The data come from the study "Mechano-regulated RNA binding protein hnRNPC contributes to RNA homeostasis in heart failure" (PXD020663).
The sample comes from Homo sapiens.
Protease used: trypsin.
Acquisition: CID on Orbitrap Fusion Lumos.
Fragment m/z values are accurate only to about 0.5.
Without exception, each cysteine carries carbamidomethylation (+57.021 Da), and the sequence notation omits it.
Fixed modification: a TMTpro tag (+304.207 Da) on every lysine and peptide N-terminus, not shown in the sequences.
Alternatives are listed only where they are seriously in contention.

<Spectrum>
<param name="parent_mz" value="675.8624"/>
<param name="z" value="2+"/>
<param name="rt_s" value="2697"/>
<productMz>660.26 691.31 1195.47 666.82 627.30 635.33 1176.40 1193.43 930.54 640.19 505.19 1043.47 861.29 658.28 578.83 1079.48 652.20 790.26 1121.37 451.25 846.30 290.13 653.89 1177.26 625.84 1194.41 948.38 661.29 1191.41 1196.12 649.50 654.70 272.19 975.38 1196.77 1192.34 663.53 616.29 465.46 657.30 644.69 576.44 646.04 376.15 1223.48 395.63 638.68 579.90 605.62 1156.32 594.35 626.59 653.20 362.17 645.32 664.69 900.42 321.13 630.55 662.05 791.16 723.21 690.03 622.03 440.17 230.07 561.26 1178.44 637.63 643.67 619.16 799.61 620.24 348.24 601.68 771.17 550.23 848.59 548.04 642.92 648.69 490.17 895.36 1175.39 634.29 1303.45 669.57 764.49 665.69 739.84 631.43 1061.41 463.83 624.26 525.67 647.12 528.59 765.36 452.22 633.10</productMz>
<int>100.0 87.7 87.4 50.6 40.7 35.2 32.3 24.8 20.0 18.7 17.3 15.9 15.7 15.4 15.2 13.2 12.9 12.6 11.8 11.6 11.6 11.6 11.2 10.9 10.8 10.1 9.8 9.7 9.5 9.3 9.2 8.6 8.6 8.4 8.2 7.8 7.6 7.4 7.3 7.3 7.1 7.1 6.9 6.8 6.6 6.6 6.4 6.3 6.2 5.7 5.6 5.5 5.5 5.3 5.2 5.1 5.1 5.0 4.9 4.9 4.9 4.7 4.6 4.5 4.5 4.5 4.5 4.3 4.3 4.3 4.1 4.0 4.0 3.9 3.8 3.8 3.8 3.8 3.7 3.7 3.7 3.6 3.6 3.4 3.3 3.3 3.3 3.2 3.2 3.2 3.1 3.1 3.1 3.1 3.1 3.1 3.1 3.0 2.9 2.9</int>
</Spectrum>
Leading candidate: AEADVASLN(deam)R - 99%
Elemental formula: C50[13C]7H96N14[15N]2O21
Precursor error: -0.7 ppm
Intensity explained: 41%
Neutral mass: 1349.710 Da
Stretches of unproven order: A3-D4
Ion assignments:
272.19	y5-H2O²⁺ or y2-H2O
290.13	y2
348.24	a1
376.15	b1
490.17	y4
505.19	b2
561.26	y5
660.26	y6
661.29	y6 iso1
666.82	prec-H2O²⁺
691.31	b4
790.26	b5
791.16	b5 iso1
846.30	y8
861.29	b6
930.54	b7-H2O
948.38	b7
975.38	y9
1043.47	b8-H2O
1061.41	b8
1176.40	b9
1177.26	b9 iso1